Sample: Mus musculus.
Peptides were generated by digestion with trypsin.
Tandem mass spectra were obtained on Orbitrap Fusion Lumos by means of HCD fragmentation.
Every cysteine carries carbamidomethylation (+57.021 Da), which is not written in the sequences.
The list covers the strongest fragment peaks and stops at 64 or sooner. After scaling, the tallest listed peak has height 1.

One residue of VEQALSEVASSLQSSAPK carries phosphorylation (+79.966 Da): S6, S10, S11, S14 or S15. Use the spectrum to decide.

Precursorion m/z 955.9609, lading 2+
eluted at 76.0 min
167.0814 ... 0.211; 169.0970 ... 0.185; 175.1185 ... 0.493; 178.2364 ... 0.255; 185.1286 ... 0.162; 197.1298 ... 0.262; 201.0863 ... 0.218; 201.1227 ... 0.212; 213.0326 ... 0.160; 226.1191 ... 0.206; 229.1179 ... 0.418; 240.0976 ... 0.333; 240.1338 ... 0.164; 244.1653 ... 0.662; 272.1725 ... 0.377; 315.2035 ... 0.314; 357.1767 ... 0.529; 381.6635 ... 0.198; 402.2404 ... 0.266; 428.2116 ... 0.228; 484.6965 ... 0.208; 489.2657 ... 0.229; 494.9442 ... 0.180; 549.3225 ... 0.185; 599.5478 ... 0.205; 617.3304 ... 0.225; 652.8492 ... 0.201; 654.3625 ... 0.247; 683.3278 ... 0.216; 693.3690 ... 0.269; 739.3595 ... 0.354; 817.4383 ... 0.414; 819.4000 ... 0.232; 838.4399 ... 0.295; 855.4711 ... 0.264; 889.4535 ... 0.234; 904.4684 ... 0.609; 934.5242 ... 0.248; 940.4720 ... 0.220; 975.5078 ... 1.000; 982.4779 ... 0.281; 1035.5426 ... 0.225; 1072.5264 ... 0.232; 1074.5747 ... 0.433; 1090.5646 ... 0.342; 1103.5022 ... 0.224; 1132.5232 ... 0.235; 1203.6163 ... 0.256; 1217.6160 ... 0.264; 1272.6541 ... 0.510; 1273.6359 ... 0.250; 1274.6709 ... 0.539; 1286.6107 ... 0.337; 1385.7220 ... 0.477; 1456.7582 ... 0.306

Take y(9) at 904.4684, y(10) at 975.5078 and y(11) at 1074.5747: this evidence fits S6 and not S10. The assignment to S6 agrees with y(9) at 904.4684, y(10) at 975.5078 and y(11) at 1074.5747, while the assignment to S11 does not. Ion evidence (y(9) at 904.4684, y(10) at 975.5078 and y(11) at 1074.5747) fits S6, not S14. The position is S6, as in VEQALS[Phospho]EVASSLQSSAPK.

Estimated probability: 0.99
Peak identities: {"y(2)": 244.17, "y(3)": 315.20, "y(5)": 489.27, "y(6)": 617.33, "y(8)": 817.44, "y(9)": 904.47, "y(10)": 975.51, "y(11)": 1074.57, "y(12)": 1203.62, "b(2)": 229.12, "b(3)": 357.18, "b(4)": 428.21, "y(13)-H3PO4": 1272.65, "y(14)-H3PO4": 1385.72, "y(14)-H3PO4++": 693.37, "y(15)-H3PO4": 1456.76, "b(7)-H3PO4": 739.36, "b(8)-H3PO4": 838.44, "a(2)": 201.12, "int(AP)": 169.10, "int(AL)": 185.13}